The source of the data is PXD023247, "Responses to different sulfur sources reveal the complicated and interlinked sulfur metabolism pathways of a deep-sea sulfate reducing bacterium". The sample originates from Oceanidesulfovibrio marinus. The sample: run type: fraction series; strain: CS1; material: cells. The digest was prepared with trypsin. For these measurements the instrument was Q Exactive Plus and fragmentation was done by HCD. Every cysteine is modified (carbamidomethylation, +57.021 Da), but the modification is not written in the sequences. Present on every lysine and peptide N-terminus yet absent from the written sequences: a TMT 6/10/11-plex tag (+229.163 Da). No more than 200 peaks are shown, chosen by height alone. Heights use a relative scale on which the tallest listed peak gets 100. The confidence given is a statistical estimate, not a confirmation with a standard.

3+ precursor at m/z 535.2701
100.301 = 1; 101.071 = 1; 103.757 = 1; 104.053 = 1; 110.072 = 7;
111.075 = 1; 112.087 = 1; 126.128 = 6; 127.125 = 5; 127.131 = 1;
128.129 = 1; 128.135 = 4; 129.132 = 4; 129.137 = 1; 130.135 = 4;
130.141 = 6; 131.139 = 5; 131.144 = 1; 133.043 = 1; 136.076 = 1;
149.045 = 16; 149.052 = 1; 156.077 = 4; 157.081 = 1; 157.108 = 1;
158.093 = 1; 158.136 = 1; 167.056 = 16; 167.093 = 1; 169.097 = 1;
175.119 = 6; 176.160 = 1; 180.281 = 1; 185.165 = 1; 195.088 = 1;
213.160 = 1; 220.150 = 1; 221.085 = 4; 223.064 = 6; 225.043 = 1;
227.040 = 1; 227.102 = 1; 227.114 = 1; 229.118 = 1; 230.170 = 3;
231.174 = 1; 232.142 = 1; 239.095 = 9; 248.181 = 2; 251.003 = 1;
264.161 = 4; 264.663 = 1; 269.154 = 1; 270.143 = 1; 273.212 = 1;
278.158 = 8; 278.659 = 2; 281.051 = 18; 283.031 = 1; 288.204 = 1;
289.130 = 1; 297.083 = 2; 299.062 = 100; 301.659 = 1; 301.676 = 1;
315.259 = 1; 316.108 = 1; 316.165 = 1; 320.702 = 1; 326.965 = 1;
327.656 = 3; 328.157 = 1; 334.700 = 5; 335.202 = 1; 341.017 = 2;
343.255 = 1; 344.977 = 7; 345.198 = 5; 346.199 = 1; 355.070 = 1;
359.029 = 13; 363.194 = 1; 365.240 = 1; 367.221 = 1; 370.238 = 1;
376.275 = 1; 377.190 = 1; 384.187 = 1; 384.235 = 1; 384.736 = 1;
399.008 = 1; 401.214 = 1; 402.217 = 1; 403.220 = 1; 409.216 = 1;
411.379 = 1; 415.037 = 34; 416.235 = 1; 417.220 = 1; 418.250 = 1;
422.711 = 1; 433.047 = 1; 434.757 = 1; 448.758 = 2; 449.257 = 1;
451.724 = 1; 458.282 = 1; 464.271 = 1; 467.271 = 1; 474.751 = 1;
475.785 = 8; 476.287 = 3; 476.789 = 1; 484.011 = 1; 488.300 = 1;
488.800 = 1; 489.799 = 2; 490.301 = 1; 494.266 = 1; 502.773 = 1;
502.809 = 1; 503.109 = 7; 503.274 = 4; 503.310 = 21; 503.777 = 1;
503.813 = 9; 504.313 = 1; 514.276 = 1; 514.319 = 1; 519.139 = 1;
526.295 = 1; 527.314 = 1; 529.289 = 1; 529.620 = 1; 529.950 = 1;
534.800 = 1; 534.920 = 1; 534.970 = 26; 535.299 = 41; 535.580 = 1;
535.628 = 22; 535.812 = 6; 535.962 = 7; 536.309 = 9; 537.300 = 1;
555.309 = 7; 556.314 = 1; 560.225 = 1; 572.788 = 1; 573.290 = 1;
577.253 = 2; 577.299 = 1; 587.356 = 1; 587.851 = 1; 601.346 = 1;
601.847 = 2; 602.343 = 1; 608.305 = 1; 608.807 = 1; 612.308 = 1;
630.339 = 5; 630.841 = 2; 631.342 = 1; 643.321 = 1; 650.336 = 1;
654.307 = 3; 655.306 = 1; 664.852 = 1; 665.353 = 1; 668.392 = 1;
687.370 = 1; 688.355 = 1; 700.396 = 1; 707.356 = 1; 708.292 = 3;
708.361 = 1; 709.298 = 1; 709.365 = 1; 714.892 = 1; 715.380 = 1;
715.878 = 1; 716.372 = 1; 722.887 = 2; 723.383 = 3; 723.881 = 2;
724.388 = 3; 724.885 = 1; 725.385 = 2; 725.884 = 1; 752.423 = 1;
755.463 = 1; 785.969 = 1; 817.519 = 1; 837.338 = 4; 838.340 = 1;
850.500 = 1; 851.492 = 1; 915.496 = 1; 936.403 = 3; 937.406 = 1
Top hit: TSHLVEMCGQGR - 90%
Modified residues: only the fixed ones | Calculated mass: 1602.7809 Da | Mass error: +4.7 ppm | Share of listed intensity explained: 18% | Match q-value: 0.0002 | Organism: Oceanidesulfovibrio marinus | Neutral mass: 1602.788 Da | Order not shown by the fragments: T1-S2, G9-Q10
Matched peaks:
278.158 → b3(2+)
555.309 → b3
110.072 → imm(H)
126.128 → reporter
130.141 → reporter
175.119 → y1
127.125 → reporter
131.139 → reporter
334.700 → b4(2+)
837.338 → y7
129.132 → reporter
128.135 → reporter
130.135 → reporter
230.170 → intact tag
708.292 → y6
936.403 → y8
577.253 → y5
448.758 → b6(2+)
278.659 → b3(2+)+i
556.314 → b3+i
384.235 → b5(2+)
418.250 → b2
838.340 → y7+i
417.220 → y4
527.314 → a3
937.406 → y8+i
335.202 → b4(2+)+i
127.131 → reporter
668.392 → b4
128.129 → reporter
158.093 → y1-NH3
709.298 → y6+i
514.276 → b7(2+)
157.108 → y1-H2O
449.257 → b6(2+)+i
231.174 → intact tag+i
133.043 → imm(C(cam))
232.142 → y2
269.154 → b3-H2O(2+)
129.137 → reporter
131.144 → reporter
112.087 → imm(R-NH3)
560.225 → y5-NH3
384.736 → b5(2+)+i
111.075 → imm(H)+i
101.071 → imm(Q)
537.300 → b3-H2O
289.130 → y5(2+)
104.053 → imm(M)